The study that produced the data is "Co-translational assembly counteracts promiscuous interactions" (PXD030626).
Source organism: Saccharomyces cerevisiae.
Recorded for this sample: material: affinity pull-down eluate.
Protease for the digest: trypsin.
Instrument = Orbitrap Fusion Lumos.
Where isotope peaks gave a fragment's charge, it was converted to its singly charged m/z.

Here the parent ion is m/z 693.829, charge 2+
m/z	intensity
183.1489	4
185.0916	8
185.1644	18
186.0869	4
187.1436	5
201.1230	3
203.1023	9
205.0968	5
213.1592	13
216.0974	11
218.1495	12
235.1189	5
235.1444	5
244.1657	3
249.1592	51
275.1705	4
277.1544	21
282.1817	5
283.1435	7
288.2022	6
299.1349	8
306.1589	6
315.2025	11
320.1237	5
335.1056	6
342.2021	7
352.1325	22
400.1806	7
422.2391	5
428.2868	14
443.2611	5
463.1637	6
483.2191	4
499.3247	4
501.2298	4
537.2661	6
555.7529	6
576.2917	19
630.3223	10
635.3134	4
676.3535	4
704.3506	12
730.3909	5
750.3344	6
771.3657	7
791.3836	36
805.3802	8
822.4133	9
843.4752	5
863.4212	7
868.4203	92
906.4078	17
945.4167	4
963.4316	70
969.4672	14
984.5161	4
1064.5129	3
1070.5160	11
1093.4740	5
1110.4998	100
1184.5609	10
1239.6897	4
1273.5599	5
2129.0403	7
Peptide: LYFGDSQGNVMR - firm
Formula: C60H91N17O19S; Monoisotopic mass: 1385.6398 Da; Bond coverage: 8 of 11; From protein: DUB-associated factor 1 (DUF1, Q99247); Location: 334-345; Protein's organism: Saccharomyces cerevisiae; Residues the ladder does not order: G8-V10, M11-R12
Assignments: 186.0869 [QG internal] | 205.0968 [FG internal] | 216.0974 [SQ internal] | 249.1592 [a2] | 277.1544 [b2] | 306.1589 [y2] | 320.1237 [FGD internal] | 555.7529 [y10++] | 576.2917 [y5] | 704.3506 [y6] | 791.3836 [y7] | 906.4078 [y8] | 945.4167 [y9-H2O] | 963.4316 [y9] | 1093.4740 [y10-NH3] | 1110.4998 [y10] | 1273.5599 [y11]